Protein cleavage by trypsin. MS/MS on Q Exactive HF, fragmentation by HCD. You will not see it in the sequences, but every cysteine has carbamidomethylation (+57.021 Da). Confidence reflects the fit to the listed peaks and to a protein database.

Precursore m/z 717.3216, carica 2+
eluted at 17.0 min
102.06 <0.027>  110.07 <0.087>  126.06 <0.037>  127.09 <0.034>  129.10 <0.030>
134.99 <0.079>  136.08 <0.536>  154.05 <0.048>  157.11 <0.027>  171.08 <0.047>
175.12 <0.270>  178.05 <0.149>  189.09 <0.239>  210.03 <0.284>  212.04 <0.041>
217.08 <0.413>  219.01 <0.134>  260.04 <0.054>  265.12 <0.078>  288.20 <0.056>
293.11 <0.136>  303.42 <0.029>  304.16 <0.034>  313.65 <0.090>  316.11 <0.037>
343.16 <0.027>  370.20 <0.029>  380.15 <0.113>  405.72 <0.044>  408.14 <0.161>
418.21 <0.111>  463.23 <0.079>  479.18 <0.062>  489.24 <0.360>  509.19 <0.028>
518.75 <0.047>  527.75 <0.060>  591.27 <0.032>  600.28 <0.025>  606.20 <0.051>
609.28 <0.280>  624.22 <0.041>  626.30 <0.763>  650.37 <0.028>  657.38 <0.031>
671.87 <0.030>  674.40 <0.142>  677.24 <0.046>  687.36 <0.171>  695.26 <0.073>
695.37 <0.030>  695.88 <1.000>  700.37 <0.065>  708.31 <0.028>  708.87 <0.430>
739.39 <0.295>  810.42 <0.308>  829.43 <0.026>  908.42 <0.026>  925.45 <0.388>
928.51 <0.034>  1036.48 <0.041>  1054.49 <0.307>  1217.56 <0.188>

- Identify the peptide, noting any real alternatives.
  SEYEDAIHANER
P(correct): 0.99
Could also be: n/a

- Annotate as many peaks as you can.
  102.06: Imm-E, 110.07: Imm-H, 136.08: Imm-Y, 157.11: y1-H2O, 175.12: y1, 189.09: a2, 217.08: b2, 265.12: internal EY-CO, 293.11: internal EY, 304.16: y2, 316.11: internal EDA, 370.20: y6 2+, 380.15: b3, 405.72: y7 2+, 408.14: internal YED, 418.21: y3, 463.23: y8 2+, 479.18: internal YEDA, 489.24: y4, 509.19: b4, 518.75: y9-H2O 2+, 527.75: y9 2+, 600.28: y10-H2O 2+, 606.20: b5-H2O, 609.28: y10 2+, 624.22: b5, 626.30: y5, 677.24: b6-H2O, 695.26: b6, 739.39: y6, 810.42: y7, 908.42: y8-NH3, 925.45: y8, 1036.48: y9-H2O, 1054.49: y9, 1217.56: y10